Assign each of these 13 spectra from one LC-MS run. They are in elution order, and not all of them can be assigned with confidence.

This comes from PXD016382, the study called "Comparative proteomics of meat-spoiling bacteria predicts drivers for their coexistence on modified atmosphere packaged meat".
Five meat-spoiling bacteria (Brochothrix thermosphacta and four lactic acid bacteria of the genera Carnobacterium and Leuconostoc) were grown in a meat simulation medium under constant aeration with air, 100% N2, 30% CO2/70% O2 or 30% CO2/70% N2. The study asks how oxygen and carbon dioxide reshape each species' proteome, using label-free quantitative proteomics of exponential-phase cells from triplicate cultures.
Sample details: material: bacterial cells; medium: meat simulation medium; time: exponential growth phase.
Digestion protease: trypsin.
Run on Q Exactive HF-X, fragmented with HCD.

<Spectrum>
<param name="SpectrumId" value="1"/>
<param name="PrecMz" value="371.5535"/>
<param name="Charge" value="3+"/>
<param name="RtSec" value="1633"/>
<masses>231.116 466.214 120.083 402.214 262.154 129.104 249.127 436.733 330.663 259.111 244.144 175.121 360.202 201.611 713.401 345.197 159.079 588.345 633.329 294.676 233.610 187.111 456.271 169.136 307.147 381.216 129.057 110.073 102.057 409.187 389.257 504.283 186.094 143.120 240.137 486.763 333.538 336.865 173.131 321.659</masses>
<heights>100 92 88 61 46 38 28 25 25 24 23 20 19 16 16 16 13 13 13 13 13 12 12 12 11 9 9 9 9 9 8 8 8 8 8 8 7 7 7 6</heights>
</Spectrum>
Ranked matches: {"NPVLTPDKTK": 0.60, "something unlisted": 0.40}
Precursor neutral mass: 1111.639 Da
Fragment annotation:
  294.676 y(5)++
  345.197 y(6)++
  588.345 y(5)

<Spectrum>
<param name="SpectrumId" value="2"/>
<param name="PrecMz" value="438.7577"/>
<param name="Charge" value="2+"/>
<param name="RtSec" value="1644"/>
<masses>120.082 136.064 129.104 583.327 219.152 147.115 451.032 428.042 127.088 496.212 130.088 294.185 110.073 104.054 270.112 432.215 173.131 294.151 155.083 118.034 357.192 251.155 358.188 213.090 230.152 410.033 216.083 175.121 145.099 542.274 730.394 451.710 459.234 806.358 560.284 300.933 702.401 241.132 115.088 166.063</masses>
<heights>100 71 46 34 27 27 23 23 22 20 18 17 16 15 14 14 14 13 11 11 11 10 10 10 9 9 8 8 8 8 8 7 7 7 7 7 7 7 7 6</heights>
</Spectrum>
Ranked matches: {"TRPVEFK": 0.80, "something unlisted": 0.20}
Precursor neutral mass: 875.501 Da
Fragment annotation:
  120.082 Imm-F
  130.088 y(1)-NH3
  147.115 y(1)
  241.132 b(2)-NH3
  294.185 y(2)
  583.327 b(5)
  730.394 b(6)

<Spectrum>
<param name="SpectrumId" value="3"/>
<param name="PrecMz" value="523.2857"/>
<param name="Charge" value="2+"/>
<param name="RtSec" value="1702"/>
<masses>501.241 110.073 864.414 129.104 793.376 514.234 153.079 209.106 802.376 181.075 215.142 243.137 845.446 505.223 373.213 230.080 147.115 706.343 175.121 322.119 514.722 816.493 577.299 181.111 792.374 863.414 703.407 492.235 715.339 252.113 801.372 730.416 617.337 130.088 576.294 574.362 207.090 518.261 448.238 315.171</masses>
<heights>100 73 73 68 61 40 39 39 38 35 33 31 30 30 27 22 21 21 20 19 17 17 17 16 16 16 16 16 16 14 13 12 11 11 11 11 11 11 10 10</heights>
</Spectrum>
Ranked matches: {"NDLEIEGKK": 0.90}
Theoretical neutral mass: 1044.5451 Da | Error: +11.2 ppm | Precursor neutral mass: 1044.557 Da
Fragment annotation:
  129.104 y(1)-H2O
  130.088 y(1)-NH3
  147.115 y(1)
  230.080 b(2)
  315.171 a(3)
  574.362 y(5)
  703.407 y(6)
  816.493 y(7)

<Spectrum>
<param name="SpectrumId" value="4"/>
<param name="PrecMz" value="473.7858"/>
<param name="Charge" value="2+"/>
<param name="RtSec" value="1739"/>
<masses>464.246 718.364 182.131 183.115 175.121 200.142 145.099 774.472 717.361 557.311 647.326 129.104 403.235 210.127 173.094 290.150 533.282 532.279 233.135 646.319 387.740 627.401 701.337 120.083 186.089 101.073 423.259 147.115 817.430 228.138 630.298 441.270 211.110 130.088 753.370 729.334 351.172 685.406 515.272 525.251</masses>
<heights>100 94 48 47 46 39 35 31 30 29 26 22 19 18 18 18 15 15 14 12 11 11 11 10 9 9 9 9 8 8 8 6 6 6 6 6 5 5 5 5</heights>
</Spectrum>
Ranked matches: {"TAFNRPLK": 0.90}
Theoretical neutral mass: 945.5396 Da | Error: +18.4 ppm | Precursor neutral mass: 945.557 Da
Fragment annotation:
  120.083 Imm-F
  129.104 y(1)-H2O
  130.088 y(1)-NH3
  145.099 a(2)
  147.115 y(1)
  173.094 b(2)
  387.740 y(6)++
  423.259 y(7)++
  627.401 y(5)
  774.472 y(6)
Probably mixed in: QVANELDR, 2+, precursor 472.75. Ions: y(1) 175.121, b(2) 228.138, y(2) 290.150, y(3) 403.235, y(4) 532.279, y(5) 646.319, y(6) 717.361

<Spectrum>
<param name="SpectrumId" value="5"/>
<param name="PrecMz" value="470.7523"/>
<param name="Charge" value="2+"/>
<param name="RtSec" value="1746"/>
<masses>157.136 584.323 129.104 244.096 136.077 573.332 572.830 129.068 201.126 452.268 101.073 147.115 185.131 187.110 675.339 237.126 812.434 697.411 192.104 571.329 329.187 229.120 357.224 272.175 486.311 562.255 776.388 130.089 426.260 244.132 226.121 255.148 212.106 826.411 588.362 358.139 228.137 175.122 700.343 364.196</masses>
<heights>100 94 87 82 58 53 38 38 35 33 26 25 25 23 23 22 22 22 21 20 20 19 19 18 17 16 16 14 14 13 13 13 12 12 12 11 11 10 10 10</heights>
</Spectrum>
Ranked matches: {"GADLNPTPR": 0.99}
Theoretical neutral mass: 939.4774 Da | Error: +13.4 ppm | Source protein: ATP-binding protein (C122C_0847, A0A9Q3XUI2) | Species: Leuconostoc gasicomitatum | Precursor neutral mass: 939.490 Da
Fragment annotation:
  101.073 a(2)
  129.068 b(2)
  175.122 y(1)
  244.096 b(3)
  255.148 y(2)-NH3
  272.175 y(2)
  452.268 y(4)-H2O
  584.323 y(5)
  697.411 y(6)
  812.434 y(7)

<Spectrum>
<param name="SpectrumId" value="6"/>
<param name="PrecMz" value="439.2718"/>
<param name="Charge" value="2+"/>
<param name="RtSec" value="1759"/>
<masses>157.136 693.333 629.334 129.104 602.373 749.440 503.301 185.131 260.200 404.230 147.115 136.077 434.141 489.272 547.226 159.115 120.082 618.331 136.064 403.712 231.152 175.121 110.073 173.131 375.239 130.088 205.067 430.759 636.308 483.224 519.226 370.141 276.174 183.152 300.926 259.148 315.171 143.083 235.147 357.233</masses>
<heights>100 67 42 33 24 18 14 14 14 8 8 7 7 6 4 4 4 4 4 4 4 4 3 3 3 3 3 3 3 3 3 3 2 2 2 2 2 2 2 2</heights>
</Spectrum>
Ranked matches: {"KFVVATGR": 0.98}
Theoretical neutral mass: 876.5181 Da | Error: +12.4 ppm | Precursor neutral mass: 876.529 Da
Fragment annotation:
  120.082 Imm-F
  175.121 y(1)
  259.148 b(2)-NH3
  276.174 b(2)
  357.233 b(3)-H2O
  404.230 y(4)
  430.759 parent-NH3++
  503.301 y(5)
  602.373 y(6)
  749.440 y(7)

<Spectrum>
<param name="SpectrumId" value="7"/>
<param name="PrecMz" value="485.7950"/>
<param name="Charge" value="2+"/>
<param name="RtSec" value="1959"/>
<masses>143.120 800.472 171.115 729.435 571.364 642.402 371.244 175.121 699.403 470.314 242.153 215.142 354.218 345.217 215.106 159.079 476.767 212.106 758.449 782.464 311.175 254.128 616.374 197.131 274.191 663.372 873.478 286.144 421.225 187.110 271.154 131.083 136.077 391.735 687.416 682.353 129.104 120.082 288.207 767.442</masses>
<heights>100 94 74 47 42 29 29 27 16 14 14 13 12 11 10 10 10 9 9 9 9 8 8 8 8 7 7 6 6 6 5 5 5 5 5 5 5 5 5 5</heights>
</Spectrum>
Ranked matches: {"AVASATVPVR": 0.99}
Theoretical neutral mass: 969.5607 Da | Error: +15.1 ppm | Precursor neutral mass: 969.575 Da
Fragment annotation:
  131.083 int. AS-CO
  143.120 a(2)
  159.079 int. AS
  171.115 b(2)
  175.121 y(1)
  197.131 int. VP
  242.153 b(3)
  274.191 y(2)
  311.175 b(4)-H2O
  354.218 y(3)-NH3
  371.244 y(3)
  391.735 y(8)-H2O++
  470.314 y(4)
  571.364 y(5)
  642.402 y(6)
  729.435 y(7)
  782.464 y(8)-H2O
  800.472 y(8)
Probably mixed in: VDAAGLTPTK, 2+, precursor 486.78. Ions: b(2) 215.106, b(3) 286.144, y(3) 345.217, y(6) 616.374, y(7) 687.416, y(8) 758.449, y(9) 873.478

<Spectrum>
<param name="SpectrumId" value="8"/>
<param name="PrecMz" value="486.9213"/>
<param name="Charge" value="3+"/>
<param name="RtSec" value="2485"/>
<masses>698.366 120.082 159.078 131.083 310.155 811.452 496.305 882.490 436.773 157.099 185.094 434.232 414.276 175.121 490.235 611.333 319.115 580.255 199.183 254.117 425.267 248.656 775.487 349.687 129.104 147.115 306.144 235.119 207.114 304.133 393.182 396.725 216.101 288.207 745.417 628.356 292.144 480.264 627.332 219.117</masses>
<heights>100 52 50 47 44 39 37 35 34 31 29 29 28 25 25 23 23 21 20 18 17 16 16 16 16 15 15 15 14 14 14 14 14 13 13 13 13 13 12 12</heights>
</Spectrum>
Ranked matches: {"ASPSSFAISDAHLR": 0.99}
Theoretical neutral mass: 1457.7263 Da | Error: +10.8 ppm | Precursor neutral mass: 1457.742 Da
Fragment annotation:
  120.082 Imm-F
  131.083 a(2)
  157.099 int. SP-CO
  159.078 b(2)
  175.121 y(1)
  185.094 int. SP
  219.117 int. FA
  248.656 y(4)++
  288.207 y(2)
  349.687 y(6)++
  393.182 int. SSFA
  425.267 y(3)
  434.232 y(12)+++
  490.235 int. PSSFA
  496.305 y(4)
  611.333 y(5)
  698.366 y(6)
  811.452 y(7)
  882.490 y(8)

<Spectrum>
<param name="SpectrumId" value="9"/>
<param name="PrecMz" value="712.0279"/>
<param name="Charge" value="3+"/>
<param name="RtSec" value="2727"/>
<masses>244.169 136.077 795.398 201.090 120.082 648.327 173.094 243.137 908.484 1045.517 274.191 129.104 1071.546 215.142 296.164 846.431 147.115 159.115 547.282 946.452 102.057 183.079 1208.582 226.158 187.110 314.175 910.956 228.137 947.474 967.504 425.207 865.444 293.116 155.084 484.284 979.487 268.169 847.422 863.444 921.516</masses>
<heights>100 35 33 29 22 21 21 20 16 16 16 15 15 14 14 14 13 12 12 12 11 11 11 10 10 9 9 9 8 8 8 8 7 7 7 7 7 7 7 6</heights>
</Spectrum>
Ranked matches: {"EALEAQGHQVYIFTSTDPK": 0.99}
Theoretical neutral mass: 2133.0378 Da | Error: +11.2 ppm | Precursor neutral mass: 2133.062 Da
Fragment annotation:
  102.057 a(1)
  120.082 Imm-F
  129.104 y(1)-H2O
  136.077 Imm-Y
  147.115 y(1)
  173.094 a(2)
  183.079 b(2)-H2O
  201.090 b(2)
  215.142 int. LE-CO
  226.158 y(2)-H2O
  228.137 int. QV
  243.137 int. LE
  244.169 y(2)
  296.164 b(3)-H2O
  314.175 b(3)
  425.207 b(4)-H2O
  547.282 y(5)
  648.327 y(6)
  795.398 y(7)
  846.431 y(15)++
  908.484 y(8)
  910.956 y(16)++
  946.452 b(9)-H2O
  967.504 y(17)++
  1045.517 b(10)-H2O
  1071.546 y(9)
  1208.582 b(11)-H2O

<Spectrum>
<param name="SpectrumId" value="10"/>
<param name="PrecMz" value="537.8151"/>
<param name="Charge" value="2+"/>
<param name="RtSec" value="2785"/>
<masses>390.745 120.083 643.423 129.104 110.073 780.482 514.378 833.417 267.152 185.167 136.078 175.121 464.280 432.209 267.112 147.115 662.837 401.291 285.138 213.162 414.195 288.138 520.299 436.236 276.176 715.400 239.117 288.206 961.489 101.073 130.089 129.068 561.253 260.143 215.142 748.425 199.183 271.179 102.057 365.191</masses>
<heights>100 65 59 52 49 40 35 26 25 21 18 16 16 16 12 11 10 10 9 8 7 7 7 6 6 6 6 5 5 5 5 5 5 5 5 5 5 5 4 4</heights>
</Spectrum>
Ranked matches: {"FFHEIILR": 0.99}
Theoretical neutral mass: 1073.6022 Da | Error: +12.5 ppm | Precursor neutral mass: 1073.616 Da
Fragment annotation:
  102.057 Imm-E
  110.073 Imm-H
  120.083 Imm-F
  175.121 y(1)
  239.117 int. HE-CO
  267.112 int. HE
  267.152 a(2)
  271.179 y(2)-NH3
  285.138 int. FH
  288.206 y(2)
  390.745 y(6)++
  401.291 y(3)
  414.195 b(3)-H2O
  432.209 b(3)
  464.280 y(7)++
  514.378 y(4)
  561.253 b(4)
  643.423 y(5)
  780.482 y(6)

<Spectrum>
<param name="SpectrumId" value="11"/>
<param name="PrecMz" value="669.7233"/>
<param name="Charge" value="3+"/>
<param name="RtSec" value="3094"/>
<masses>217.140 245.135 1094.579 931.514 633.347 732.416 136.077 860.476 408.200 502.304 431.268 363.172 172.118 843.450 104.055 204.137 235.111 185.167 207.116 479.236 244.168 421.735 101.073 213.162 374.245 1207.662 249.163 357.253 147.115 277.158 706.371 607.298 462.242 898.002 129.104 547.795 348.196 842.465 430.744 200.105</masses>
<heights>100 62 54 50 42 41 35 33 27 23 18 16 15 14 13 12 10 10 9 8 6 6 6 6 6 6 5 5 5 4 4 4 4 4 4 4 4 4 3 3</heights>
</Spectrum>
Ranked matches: {"LVLNQPIHSLGYTDVPLK": 0.60, "something unlisted": 0.40}
Precursor neutral mass: 2006.148 Da
Fragment annotation:
  136.077 Imm-Y
  147.115 y(1)
  185.167 a(2)
  213.162 b(2)
  357.253 y(3)
  898.002 y(16)++

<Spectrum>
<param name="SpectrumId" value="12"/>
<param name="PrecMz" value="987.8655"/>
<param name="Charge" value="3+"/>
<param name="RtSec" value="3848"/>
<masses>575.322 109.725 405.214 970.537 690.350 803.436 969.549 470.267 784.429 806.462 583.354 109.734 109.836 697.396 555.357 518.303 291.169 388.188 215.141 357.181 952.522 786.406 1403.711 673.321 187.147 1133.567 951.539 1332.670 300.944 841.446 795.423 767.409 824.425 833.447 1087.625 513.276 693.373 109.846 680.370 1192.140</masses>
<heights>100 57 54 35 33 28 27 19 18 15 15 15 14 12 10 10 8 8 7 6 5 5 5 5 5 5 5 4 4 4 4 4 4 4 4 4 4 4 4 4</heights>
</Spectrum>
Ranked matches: {"NHSIQLLPAIQETIAAQNWTLTDIDR": 0.90}
Theoretical neutral mass: 2960.5356 Da | Error: +13.2 ppm | Precursor neutral mass: 2960.575 Da
Fragment annotation:
  693.373 b(6)
  806.462 b(7)
  833.447 y(7)
  1087.625 b(10)
  1133.567 y(9)
  1332.670 y(11)
  1403.711 y(12)

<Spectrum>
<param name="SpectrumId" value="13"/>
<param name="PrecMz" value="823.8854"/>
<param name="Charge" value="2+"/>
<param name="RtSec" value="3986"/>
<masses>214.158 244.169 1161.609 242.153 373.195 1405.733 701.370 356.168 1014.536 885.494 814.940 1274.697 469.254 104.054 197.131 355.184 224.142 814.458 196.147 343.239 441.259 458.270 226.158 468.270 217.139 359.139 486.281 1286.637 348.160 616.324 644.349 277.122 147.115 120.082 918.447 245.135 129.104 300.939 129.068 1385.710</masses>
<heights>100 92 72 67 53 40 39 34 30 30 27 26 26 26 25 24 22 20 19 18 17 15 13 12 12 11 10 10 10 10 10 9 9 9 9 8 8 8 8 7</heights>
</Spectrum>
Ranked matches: {"QSVFDMMNFWVDK": 0.60, "something unlisted": 0.40}
Precursor neutral mass: 1645.756 Da
Fragment annotation:
  104.054 Imm-M
  120.082 Imm-F
  129.104 y(1)-H2O
  147.115 y(1)